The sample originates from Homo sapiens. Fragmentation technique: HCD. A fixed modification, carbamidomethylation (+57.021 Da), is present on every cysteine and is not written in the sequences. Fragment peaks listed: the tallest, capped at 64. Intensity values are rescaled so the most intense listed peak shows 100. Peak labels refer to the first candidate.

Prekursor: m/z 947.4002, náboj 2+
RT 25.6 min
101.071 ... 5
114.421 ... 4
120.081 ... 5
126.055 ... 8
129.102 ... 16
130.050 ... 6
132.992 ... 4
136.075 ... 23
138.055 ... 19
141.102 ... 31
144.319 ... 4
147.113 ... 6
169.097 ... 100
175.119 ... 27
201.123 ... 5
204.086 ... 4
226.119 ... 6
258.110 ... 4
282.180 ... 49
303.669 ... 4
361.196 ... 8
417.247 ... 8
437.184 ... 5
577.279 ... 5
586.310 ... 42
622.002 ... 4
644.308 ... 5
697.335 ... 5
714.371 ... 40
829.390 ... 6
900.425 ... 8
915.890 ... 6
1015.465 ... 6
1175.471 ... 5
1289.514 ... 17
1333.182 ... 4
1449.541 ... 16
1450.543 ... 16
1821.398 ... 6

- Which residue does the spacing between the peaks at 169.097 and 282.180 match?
  The peaks are 113.083 apart, matching leucine or isoleucine (L/I) with residue mass 113.084.

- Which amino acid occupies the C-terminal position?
  That is arginine (R).

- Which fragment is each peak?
  101.07 Q immonium
136.08 Y immonium
141.10 a2
169.10 b2
175.12 y1
226.12 internal-QP
282.18 b3
361.20 y2
437.18 internal-LYC
586.31 y4
697.34 y5-NH3
714.37 y5
829.39 y6
900.43 y7
1015.47 y8
1175.47 y9
1289.51 y10
1449.54 y11
1450.54 y11 isotope

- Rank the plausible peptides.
  PALYCNCDADQPQWR
Match probability: 99%

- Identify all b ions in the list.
  b2 and b3.